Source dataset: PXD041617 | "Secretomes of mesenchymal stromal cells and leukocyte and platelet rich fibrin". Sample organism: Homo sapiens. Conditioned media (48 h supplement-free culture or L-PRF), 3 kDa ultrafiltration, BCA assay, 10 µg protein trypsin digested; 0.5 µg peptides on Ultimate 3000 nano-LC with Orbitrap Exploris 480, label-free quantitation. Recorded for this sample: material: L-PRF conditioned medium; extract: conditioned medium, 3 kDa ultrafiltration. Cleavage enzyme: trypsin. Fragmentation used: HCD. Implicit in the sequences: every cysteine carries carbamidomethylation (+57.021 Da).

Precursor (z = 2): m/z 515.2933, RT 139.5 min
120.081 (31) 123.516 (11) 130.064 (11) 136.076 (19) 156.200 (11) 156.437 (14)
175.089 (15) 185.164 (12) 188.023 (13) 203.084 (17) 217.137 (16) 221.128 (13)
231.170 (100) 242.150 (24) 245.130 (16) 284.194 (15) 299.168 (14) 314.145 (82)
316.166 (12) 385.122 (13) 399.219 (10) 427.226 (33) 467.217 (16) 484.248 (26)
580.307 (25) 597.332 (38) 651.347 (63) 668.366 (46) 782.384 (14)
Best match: NAQIGIAMLV
Confidence: near certain
Molecular formula: C45H80N12O13S
Monoisotopic mass: 1028.5689 Da
Precursor error: +3.1 ppm
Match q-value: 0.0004
Protein match: Integrin alpha-IIb (ITGA2B, P08514)
Precursor neutral mass: 1028.572 Da
Termini: one end was not made by the enzyme
Residues the ladder does not order: N1-Q3, L9-V10
Fragment annotation:
* 231.17 = y2
* 314.15 = b3
* 651.35 = b7-NH3
* 668.37 = b7
* 597.33 = b6
* 427.23 = b4
* 484.25 = b5
* 580.31 = b6-NH3
* 242.15 = internal QI
* 203.08 = internal AM
* 245.13 = internal ML
* 217.14 = internal ML-CO
* 467.22 = b5-NH3
* 284.19 = internal IGI
* 175.09 = internal AM-CO
* 299.17 = internal QIG
* 782.38 = b8-NH3
* 316.17 = internal IAM